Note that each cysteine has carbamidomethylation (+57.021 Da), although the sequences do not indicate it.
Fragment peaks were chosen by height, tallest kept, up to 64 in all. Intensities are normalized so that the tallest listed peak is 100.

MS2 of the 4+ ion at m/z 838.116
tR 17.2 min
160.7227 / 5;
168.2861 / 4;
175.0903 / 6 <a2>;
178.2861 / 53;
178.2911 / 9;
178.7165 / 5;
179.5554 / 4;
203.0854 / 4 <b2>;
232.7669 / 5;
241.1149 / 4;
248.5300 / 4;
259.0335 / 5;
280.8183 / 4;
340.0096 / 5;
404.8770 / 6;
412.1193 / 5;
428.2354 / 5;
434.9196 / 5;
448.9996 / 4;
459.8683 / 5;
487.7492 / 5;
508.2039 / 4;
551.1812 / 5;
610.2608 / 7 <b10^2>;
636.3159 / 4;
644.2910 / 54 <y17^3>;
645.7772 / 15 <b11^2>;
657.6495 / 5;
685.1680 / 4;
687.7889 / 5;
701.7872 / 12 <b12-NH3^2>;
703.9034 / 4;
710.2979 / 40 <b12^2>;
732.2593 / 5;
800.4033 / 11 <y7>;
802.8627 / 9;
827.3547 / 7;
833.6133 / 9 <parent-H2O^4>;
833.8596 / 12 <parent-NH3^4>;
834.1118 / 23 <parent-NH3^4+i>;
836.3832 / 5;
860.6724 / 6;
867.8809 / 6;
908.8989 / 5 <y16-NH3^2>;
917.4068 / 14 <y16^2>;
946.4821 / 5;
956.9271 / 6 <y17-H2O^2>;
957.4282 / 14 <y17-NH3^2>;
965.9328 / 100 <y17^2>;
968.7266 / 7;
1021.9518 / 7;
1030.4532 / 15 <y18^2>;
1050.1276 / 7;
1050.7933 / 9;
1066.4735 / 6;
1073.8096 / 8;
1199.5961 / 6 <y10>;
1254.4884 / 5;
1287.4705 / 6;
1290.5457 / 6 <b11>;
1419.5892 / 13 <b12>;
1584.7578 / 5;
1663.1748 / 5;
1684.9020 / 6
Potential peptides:
1) MAEENKWTDNAEPTEDSSDYHVTTSQHAR (prob. 0.90)
Formula: C138H205N41O55S
Calculated monoisotopic mass: 3348.4225 Da
Share of listed intensity explained: 57%
Cleavages seen: 7 of 28
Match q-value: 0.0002
Species: Escherichia coli
Observed mass: 3348.435 Da
Order not fixed by the main ion series: M1-A2, E3-N10, T14-D19, Y20-V22, T23-R29

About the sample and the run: Origin (species): Escherichia coli. Sample details: fraction: peptide SEC fraction 6. The digestion used trypsin. For these measurements the instrument was Orbitrap Fusion Lumos and fragmentation was done by HCD.